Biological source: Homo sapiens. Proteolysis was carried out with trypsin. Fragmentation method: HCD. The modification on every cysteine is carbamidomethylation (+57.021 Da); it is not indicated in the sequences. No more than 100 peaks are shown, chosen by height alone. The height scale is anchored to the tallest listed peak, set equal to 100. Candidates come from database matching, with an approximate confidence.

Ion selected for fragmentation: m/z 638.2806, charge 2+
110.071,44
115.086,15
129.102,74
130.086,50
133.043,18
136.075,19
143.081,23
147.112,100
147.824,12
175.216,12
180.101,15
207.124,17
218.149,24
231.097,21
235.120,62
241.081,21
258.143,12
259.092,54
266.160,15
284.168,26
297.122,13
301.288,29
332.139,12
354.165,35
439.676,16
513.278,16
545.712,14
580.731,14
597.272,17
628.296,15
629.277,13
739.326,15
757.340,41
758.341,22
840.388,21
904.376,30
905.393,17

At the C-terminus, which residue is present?
Lysine, symbol K.

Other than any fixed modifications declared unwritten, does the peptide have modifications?
Yes, specifically oxidation on M4.

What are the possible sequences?
EELM[Oxidation]EDTQHK
Confidence: 99%
Next best: nothing close

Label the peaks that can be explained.
m/z 147.112: y1+
m/z 284.168: y2+
m/z 513.278: y4+
m/z 628.296: y5+
m/z 757.340: y6+
m/z 904.376: y7+
m/z 259.092: b2+
m/z 129.102: y1-H2O+
m/z 130.086: y1-NH3+
m/z 266.160: y2-H2O+
m/z 739.326: y6-H2O+
m/z 241.081: b2-H2O+
m/z 354.165: b3-H2O+
m/z 231.097: a2+
m/z 629.277: p-H2O++
m/z 110.071: immonium H
m/z 758.341: y6+ 13C

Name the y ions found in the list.
y1, y2, y4, y5, y6 and y7.

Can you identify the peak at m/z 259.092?
The signal at m/z 259.092 corresponds to b2+, namely the first 2 residues (EE), charge 1+.